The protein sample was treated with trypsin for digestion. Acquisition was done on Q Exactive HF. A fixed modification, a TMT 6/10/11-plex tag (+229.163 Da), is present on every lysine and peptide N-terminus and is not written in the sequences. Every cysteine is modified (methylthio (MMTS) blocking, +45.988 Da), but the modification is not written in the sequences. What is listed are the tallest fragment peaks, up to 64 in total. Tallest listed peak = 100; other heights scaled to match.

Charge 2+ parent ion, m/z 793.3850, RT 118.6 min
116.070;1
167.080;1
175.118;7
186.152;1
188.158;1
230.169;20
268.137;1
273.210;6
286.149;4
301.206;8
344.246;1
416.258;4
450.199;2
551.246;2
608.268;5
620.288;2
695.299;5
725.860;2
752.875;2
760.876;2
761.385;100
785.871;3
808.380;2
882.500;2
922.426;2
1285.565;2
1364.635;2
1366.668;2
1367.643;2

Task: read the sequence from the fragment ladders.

The precursor at m/z 793.3850, charge 2+, has a neutral mass of 1584.755 Da.

y series, read from the C-terminus, beginning at water plus a proton (19.018):
y1 175.118: +156.100 = R
y3 416.258: +241.140 = a gap that may be L/I + Q (this step gives no order)
y 1285.565: +869.307 = a gap of unknown composition
Step from the last y ion to MH+: 300.20 = A with the terminal +229.16

Start at 1.007 (a proton) and follow the b series from the N-terminus:
b1 301.206: +300.199 = A with the terminal +229.16
b2 450.199: +148.993 = C(+45.99)
b3 551.246: +101.047 = T
b4 608.268: +57.022 = G
b5 695.299: +87.031 = S
b6 808.380: +113.081 = L/I
b7 922.426: +114.046 = N

Given the precursor mass, the b ion at 922.426 and the y ion at 416.258 break bonds that are 248.09 apart: a gap that may be M(+15.99) + T (this step gives no order)

These singly charged ions give only part of the sequence: ACTGSLN(248.09 Da)(241.140 Da)R. Each L may be isoleucine.

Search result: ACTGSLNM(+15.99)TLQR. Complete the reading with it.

248.09: M(+15.99)T, 248.083 by calculation
241.140: LQ, 241.143 by calculation
Peptide mass: 1584.763 Da (calculated).

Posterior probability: 99%
Peak assignments: 175.118 y(1); 416.258 y(3); 1285.565 y(11); 301.206 b(1); 450.199 b(2); 551.246 b(3); 608.268 b(4); 695.299 b(5); 808.380 b(6); 922.426 b(7); 286.149 y(2)-NH3; 273.210 a(1); 761.385 p-CH4SO^2; 230.169 intact tag